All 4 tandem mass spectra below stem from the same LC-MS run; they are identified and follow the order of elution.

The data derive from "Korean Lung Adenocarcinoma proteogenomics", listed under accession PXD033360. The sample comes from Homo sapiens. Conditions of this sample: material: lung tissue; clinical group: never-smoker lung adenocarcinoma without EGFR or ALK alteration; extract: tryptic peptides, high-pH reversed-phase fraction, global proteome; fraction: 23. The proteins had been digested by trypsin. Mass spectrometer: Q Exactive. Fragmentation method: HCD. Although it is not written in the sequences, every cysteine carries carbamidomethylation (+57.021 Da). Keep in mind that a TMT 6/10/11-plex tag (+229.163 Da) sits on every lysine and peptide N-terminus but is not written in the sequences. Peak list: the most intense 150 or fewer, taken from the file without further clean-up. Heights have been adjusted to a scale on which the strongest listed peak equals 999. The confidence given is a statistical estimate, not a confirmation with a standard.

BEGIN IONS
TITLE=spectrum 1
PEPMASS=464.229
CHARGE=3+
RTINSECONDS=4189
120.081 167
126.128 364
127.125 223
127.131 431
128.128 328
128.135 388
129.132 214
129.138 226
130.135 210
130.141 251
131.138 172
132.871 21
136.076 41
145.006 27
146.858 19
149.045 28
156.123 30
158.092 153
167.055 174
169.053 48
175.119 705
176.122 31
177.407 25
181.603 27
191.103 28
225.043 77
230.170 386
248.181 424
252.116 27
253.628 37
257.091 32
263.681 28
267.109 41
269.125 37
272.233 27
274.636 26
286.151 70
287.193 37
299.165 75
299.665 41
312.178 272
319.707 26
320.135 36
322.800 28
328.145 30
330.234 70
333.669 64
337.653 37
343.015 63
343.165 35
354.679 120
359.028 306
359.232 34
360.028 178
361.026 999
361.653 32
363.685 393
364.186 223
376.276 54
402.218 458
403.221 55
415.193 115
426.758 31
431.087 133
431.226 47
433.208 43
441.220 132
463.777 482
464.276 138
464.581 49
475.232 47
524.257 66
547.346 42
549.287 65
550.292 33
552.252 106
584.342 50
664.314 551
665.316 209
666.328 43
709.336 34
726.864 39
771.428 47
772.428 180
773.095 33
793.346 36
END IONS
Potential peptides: {"GDFDEREHR via the M+1 peak": "99%"}
Modified residues: only the fixed ones; Molecular formula: C55[13C]4H89N18[15N]O20; Backbone bonds with an ion: 8 of 8; Measured neutral mass: 1389.665 Da (M+1 peak); Order not shown by the fragments: none
Identified fragments: 175.119 [y1], 664.314 [b4], 402.218 [b2], 127.131 [reporter ion], 363.685 [y5²⁺], 128.135 [reporter ion], 230.170 [tag ion], 126.128 [reporter ion], 128.128 [reporter ion], 312.178 [y2], 130.141 [reporter ion], 129.138 [reporter ion], 127.125 [reporter ion], 364.186 [y5²⁺ iso1], 129.132 [reporter ion], 130.135 [reporter ion], 665.316 [b4 iso1], 131.138 [reporter ion], 120.081 [immonium F], 158.092 [y1-NH3], 441.220 [y3], 354.679 [y5-H2O²⁺], 415.193 [ERE internal], 552.252 [y8²⁺], 299.165 [y4²⁺], 286.151 [ER internal], 549.287 [b3], 403.221 [b2 iso1], 475.232 [b6²⁺], 299.665 [y4²⁺ iso1], 267.109 [EH internal], 287.193 [b1], 709.336 [y5-NH3], 550.292 [b3 iso1], 176.122 [y1 iso1]

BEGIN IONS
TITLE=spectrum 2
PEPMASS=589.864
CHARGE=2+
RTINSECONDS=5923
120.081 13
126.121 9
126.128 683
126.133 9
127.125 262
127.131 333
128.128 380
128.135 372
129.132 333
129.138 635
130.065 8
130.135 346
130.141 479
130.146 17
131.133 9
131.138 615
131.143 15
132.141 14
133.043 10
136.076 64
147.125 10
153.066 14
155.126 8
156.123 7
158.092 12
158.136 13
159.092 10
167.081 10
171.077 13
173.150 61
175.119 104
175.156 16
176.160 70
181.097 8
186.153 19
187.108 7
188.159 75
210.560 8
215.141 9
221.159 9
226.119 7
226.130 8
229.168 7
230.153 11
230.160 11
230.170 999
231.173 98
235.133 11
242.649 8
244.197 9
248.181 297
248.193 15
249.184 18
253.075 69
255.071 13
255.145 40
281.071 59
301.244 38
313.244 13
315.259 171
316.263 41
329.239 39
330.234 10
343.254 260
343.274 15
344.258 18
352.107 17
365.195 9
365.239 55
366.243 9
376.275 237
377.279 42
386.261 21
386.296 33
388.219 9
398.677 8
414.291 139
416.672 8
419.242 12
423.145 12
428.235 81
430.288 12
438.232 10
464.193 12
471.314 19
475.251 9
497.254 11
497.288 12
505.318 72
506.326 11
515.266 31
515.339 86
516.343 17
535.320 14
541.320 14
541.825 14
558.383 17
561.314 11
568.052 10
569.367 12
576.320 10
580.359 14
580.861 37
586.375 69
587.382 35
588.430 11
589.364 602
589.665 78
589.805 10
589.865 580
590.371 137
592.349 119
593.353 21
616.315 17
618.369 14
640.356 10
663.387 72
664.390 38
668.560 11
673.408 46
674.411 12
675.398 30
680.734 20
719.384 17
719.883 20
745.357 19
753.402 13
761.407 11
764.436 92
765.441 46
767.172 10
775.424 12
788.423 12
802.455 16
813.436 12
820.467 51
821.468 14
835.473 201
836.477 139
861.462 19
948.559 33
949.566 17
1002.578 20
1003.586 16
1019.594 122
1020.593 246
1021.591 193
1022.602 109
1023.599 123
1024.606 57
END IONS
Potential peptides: {"IATASEK via the M+1 peak": "90%", "LATASEK via the M+1 peak": "10%"}
Modified residues: only the fixed ones; Molecular formula: C46[13C]8H94N10[15N]2O16; Backbone bonds with an ion: 6 of 6; Measured neutral mass: 1177.713 Da (M+1 peak); Order not shown by the fragments: none
Identified fragments (best match): 230.170 [tag ion], 126.128 [reporter ion], 129.138 [reporter ion], 131.138 [reporter ion], 589.364 [precursor²⁺], 589.865 [precursor²⁺ iso1], 130.141 [reporter ion], 128.128 [reporter ion], 128.135 [reporter ion], 130.135 [reporter ion], 129.132 [reporter ion], 127.131 [reporter ion], 127.125 [reporter ion], 343.254 [b1], 376.275 [y1], 835.473 [y6], 315.259 [a1], 836.477 [y6 iso1], 414.291 [b2], 590.371 [precursor²⁺ iso2], 592.349 [y3], 231.173 [tag ion iso1], 764.436 [y5], 515.339 [b3], 505.318 [y2], 663.387 [y4], 586.375 [b4], 765.441 [y5 iso1], 673.408 [b5], 377.279 [y1 iso1], 316.263 [a1 iso1], 664.390 [y4 iso1], 580.861 [precursor-H2O²⁺ iso1], 587.382 [b4 iso1], 386.296 [a2], 593.353 [y3 iso1], 344.258 [b1 iso1], 130.146 [reporter ion], 558.383 [a4], 516.343 [b3 iso1], 802.455 [b6], 131.143 [reporter ion], 132.141 [reporter ion iso1], 580.359 [precursor-H2O²⁺], 674.411 [b5 iso1], 506.326 [y2 iso1], 131.133 [reporter ion], 126.133 [reporter ion], 126.121 [reporter ion]

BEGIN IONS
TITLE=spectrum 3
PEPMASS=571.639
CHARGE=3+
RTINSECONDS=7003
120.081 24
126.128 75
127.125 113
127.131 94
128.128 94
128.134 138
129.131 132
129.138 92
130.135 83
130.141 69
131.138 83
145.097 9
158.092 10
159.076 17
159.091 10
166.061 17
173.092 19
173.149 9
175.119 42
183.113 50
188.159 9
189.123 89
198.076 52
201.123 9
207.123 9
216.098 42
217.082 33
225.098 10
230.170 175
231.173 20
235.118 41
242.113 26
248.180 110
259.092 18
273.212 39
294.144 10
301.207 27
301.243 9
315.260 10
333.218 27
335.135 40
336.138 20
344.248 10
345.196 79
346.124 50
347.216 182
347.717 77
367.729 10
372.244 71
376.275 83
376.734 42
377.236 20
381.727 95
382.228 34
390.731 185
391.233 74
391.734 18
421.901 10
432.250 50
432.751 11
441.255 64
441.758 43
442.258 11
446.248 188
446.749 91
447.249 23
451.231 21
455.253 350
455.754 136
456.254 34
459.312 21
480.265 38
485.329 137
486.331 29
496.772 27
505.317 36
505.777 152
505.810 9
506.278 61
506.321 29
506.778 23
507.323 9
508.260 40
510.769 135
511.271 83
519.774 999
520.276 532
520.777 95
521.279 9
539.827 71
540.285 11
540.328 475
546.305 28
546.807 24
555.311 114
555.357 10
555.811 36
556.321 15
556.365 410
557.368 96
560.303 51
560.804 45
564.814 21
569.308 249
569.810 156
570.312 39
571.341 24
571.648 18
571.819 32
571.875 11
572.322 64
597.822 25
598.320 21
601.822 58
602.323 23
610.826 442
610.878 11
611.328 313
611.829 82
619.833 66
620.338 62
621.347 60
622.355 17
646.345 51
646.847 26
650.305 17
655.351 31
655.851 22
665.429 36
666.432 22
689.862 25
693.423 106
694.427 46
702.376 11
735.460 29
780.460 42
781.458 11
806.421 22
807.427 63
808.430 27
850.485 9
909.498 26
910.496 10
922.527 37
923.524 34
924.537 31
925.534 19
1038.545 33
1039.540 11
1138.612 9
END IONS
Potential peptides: {"AALAHSEEVTASQVA": "99%"}
Modified residues: only the fixed ones; Molecular formula: C70[13C]4H122N19[15N]O26; Backbone bonds with an ion: 12 of 14; Measured neutral mass: 1711.895 Da; Specificity: one end was not made by the enzyme; Order not shown by the fragments: S12-Q13, V14-A15
Identified fragments: 519.774 [b8²⁺], 520.276 [b8²⁺ iso1], 610.826 [b10-H2O²⁺], 556.365 [b4], 455.253 [b7²⁺], 611.328 [b10-H2O²⁺ iso1], 569.308 [b9²⁺], 446.248 [b7-H2O²⁺], 390.731 [b6²⁺], 347.216 [b5²⁺], 230.170 [tag ion], 569.810 [b9²⁺ iso1], 128.134 [reporter ion], 485.329 [b3], 455.754 [b7²⁺ iso1], 510.769 [b8-H2O²⁺], 129.131 [reporter ion], 127.125 [reporter ion], 693.423 [b5], 557.368 [b4 iso1], 381.727 [b6-H2O²⁺], 520.777 [b8²⁺ iso2], 127.131 [reporter ion], 128.128 [reporter ion], 129.138 [reporter ion], 446.749 [b7-H2O²⁺ iso1], 189.123 [y2], 130.135 [reporter ion], 511.271 [b8-H2O²⁺ iso1], 131.138 [reporter ion], 611.829 [b10-H2O²⁺ iso2], 347.717 [b5²⁺ iso1], 126.128 [reporter ion], 391.233 [b6²⁺ iso1], 372.244 [b2], 130.141 [reporter ion], 619.833 [b10²⁺], 620.338 [b10²⁺ iso1], 646.345 [b11-H2O²⁺], 560.303 [b9-H2O²⁺], 183.113 [VT-H2O internal], 346.124 [SEE internal], 694.427 [b5 iso1], 560.804 [b9-H2O²⁺ iso1], 216.098 [SQ internal], 780.460 [b6], 570.312 [b9²⁺ iso2], 273.212 [a1], 665.429 [a5], 456.254 [b7²⁺ iso2], 382.228 [b6-H2O²⁺ iso1], 217.082 [SE internal], 1038.545 [b8], 655.351 [b11²⁺], 486.331 [b3 iso1], 301.207 [b1], 909.498 [b7], 646.847 [b11-H2O²⁺ iso1], 689.862 [b12-H2O²⁺], 447.249 [b7-H2O²⁺ iso2], 655.851 [b11²⁺ iso1], 666.432 [a5 iso1], 231.173 [tag ion iso1], 173.092 [TA internal], 391.734 [b6²⁺ iso2], 259.092 [EE internal], 159.076 [AS internal], 781.458 [b6 iso1], 1039.540 [b8 iso1], 344.248 [a2], 910.496 [b7 iso1], 225.098 [HS internal], 201.123 [VT internal], 145.097 [TA-CO internal], 521.279 [b8²⁺ iso3]

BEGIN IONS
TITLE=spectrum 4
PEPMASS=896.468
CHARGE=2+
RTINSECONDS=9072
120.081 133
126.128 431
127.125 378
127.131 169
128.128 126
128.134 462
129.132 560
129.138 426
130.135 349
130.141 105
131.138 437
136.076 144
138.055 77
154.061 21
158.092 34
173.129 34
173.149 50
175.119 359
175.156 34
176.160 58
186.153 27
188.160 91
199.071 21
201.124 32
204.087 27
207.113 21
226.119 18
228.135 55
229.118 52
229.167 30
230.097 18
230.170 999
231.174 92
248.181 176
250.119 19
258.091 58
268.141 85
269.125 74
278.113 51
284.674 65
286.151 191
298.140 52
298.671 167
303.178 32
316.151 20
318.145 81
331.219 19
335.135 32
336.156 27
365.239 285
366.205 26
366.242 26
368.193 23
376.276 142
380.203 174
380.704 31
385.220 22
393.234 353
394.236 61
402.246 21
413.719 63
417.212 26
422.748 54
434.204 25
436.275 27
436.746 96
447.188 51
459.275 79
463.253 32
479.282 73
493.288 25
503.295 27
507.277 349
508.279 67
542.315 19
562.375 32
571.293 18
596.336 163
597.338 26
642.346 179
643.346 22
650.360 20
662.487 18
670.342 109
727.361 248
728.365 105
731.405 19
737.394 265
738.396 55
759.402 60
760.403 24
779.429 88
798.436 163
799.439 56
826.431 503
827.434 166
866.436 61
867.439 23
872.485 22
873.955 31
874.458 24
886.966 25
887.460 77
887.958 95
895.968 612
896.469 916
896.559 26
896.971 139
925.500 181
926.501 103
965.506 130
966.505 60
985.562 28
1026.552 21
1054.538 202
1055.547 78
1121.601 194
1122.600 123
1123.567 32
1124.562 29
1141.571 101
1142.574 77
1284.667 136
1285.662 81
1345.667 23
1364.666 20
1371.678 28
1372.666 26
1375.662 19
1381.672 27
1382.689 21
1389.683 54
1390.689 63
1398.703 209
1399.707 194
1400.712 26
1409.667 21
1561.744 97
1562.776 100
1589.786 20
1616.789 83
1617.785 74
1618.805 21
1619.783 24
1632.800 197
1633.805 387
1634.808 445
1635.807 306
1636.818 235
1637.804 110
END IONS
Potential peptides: {"YNYGVVESFTVQR via the M+1 peak": "99%"}
Modified residues: only the fixed ones; Molecular formula: C79[13C]4H124N19[15N]O24; Backbone bonds with an ion: 12 of 12; Measured neutral mass: 1790.921 Da (M+1 peak); Order not shown by the fragments: none
Identified fragments: 230.170 [tag ion], 896.469 [precursor²⁺ iso1], 895.968 [precursor²⁺], 129.132 [reporter ion], 826.431 [b5], 128.134 [reporter ion], 131.138 [reporter ion], 126.128 [reporter ion], 129.138 [reporter ion], 127.125 [reporter ion], 175.119 [y1], 393.234 [b1], 130.135 [reporter ion], 507.277 [b2], 365.239 [a1], 737.394 [y6], 727.361 [b4], 1398.703 [y12], 1054.538 [b7], 1399.707 [y12 iso1], 1121.601 [y10], 286.151 [y2-NH3], 925.500 [b6], 642.346 [a3], 127.131 [reporter ion], 827.434 [b5 iso1], 798.436 [a5], 136.076 [immonium Y], 896.971 [precursor²⁺ iso2], 1284.667 [y11], 120.081 [immonium F], 965.506 [y8], 128.128 [reporter ion], 1122.600 [y10 iso1], 670.342 [b3], 130.141 [reporter ion], 728.365 [b4 iso1], 926.501 [b6 iso1], 1141.571 [b8], 887.958 [precursor-NH3²⁺ iso1], 231.174 [tag ion iso1], 318.145 [SFT-H2O internal], 1285.662 [y11 iso1], 1055.547 [b7 iso1], 887.460 [precursor-NH3²⁺], 1142.574 [b8 iso1], 479.282 [a2], 508.279 [b2 iso1], 1390.689 [b10 iso1], 394.236 [b1 iso1], 866.436 [y7], 966.505 [y8 iso1], 799.439 [a5 iso1], 738.396 [y6 iso1], 228.135 [VQ internal], 1389.683 [b10], 229.118 [VE internal], 298.140 [VES-H2O internal], 278.113 [NY internal], 158.092 [y1-NH3], 173.129 [TV-CO internal], 1123.567 [b8-H2O], 303.178 [y2], 201.124 [TV internal], 335.135 [NYG internal], 1124.562 [b8-H2O iso1], 1371.678 [b10-H2O], 1381.672 [y12-NH3], 336.156 [SFT internal], 503.295 [y4], 366.242 [a1 iso1], 1400.712 [y12 iso2], 434.204 [NYGV internal], 886.966 [precursor-H2O²⁺], 867.439 [y7 iso1], 385.220 [y3-NH3], 643.346 [a3 iso1], 1026.552 [a7], 402.246 [y3], 316.151 [VES internal], 650.360 [y5], 250.119 [NY-CO internal]